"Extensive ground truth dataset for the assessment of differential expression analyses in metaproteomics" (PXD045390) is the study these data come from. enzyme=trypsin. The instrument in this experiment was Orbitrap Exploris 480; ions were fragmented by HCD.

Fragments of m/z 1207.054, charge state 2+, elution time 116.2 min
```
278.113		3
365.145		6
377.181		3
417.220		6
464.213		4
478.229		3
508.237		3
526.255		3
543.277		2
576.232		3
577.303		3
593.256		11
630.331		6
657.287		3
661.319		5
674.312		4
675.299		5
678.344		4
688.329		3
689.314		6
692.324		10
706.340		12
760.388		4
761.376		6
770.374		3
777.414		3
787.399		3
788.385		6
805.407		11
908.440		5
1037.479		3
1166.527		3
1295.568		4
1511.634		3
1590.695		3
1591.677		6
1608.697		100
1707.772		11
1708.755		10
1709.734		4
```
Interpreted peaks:
m/z 278.113: int NY
m/z 365.145: int SNY
m/z 377.181: int NYV
m/z 417.220: y3
m/z 464.213: int SNYV
m/z 478.229: int LSNY
m/z 526.255: b5-NH3
m/z 543.277: b5
m/z 630.331: y5
m/z 678.344: a6
m/z 688.329: b6-H2O
m/z 689.314: b6-NH3
m/z 706.340: b6
m/z 761.376: y6
m/z 777.414: a7
m/z 787.399: b7-H2O
m/z 788.385: b7-NH3
m/z 805.407: b7
m/z 908.440: y7
m/z 1037.479: y8
m/z 1166.527: y9
m/z 1295.568: y10
m/z 1511.634: y12
m/z 1590.695: y13-H2O
m/z 1591.677: y13-NH3
m/z 1608.697: y13
m/z 1707.772: y14
Sequence: IDLSNYVPSEEEEFMNVNQR
Estimated confidence: 0.99
Formula: C103H157N27O38S | Calculated monoisotopic mass: 2412.0904 Da | Explained intensity: 77% | Cleavages seen: 11 of 19 | Stretches of unproven order: I1-N5, S9-E10, N16-V17, N18-R20